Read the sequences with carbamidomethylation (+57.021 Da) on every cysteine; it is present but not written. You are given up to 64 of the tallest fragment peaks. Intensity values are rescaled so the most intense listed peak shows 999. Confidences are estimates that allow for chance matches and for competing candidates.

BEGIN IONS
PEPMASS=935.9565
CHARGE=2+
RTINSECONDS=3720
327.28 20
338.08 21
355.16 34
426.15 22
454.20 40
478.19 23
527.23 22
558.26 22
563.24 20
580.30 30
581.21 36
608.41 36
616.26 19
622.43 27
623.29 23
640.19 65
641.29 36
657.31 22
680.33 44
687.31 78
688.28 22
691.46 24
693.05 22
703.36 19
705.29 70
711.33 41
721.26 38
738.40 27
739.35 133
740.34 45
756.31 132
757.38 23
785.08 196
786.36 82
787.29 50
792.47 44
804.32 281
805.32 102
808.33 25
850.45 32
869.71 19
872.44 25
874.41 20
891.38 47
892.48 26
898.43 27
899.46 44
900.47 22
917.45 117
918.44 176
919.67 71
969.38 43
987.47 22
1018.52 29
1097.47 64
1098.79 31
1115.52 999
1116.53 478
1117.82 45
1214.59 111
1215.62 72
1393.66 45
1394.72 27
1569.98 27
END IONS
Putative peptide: GNMPSGLVPPEKADEMAK
Chance of being right: 99%
PTMs: none
Formula: C79H131N21O27S2
Explained intensity: 57%
Cleavages seen: 7 of 17
Protein match: Cytochrome c550 (HNR31_000263, A0A7V9Z3U3)
Protein positions: 97-114
Species: Thermaerobacillus caldiproteolyticus
Residues the ladder does not order: G1-N2, P4-L7, P10-E11, K12-D14, E15-K18
Fragment ions: 478.19 [y4], 527.23 [b6-17], 558.26 [y10^2], 640.19 [b7-17], 641.29 [b7-17 M+1], 657.31 [b7], 738.40 [b8-18], 739.35 [b8-17], 740.34 [b8-17 M+1], 756.31 [b8], 757.38 [b8 M+1], 785.08 [y15^2], 792.47 [y7], 850.45 [y16^2], 1018.52 [y9], 1097.47 [y10-18], 1115.52 [y10], 1116.53 [y10 M+1], 1214.59 [y11], 1215.62 [y11 M+1], 1393.66 [b14], 1394.72 [b14 M+1]

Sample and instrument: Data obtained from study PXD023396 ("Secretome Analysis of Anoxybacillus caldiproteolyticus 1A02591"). This sample is of Thermaerobacillus caldiproteolyticus origin. Digested with trypsin. The instrument was LTQ Orbitrap Elite, and the fragmentation method was CID. MS2 resolution: low (0.5 m/z tolerance).